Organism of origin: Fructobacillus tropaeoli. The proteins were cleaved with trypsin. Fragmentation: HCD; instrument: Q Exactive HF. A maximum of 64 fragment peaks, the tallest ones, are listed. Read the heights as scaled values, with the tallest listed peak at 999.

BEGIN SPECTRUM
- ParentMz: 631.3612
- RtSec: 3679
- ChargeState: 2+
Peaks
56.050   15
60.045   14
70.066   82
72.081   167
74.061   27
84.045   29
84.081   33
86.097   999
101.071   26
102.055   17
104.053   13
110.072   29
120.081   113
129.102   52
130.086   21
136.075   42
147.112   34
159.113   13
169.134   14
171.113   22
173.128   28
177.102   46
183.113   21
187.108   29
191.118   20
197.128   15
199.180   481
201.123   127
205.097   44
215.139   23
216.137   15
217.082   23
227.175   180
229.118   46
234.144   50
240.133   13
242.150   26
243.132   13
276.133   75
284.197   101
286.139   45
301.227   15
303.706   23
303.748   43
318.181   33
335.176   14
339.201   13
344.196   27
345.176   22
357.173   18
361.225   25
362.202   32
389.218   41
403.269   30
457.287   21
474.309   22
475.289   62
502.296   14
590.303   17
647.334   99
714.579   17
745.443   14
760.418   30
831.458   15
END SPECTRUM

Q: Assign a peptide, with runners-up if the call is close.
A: {"LLGFALGDLQSK": "99%"}

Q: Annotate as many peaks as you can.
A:
L/I immonium 86.10
a2 199.18
b2 227.18
int(DL-28) 201.12
F immonium 120.08
b3 284.20
y6 647.33
int(GFA) 276.13
y4 475.29
y1-18 129.10
y2 234.14
int(GF-28) 177.10
int(DL) 229.12
int(LGD) 286.14
int(GF) 205.10
int(LGFA) 389.22
y1 147.11
int(LGF) 318.18
K-17 immonium 84.08
y3 362.20
y7 760.42
Q-17 immonium 84.05
y3-18 344.20
Q immonium 101.07
int(LQ) 242.15
y3-17 345.18
int(LG) 171.11
a5 474.31
y1-17 130.09
int(DLQ) 357.17
y2-18 216.14
y8 831.46
b5 502.30
S immonium 60.05

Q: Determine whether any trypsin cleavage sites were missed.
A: Count: 0.

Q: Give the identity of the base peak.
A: m/z 86.097 is assigned as L/I immonium, that is, the immonium ion of leucine or isoleucine.

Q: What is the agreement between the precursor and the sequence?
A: The computed m/z is 631.3612; the error is therefore 0.0 ppm.

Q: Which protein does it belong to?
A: Aminopeptidase (R53137_KAKDMLNK_01322, A0ABM9MZI2), residues 181 to 192; the same sequence is also encoded elsewhere (other genes: 1).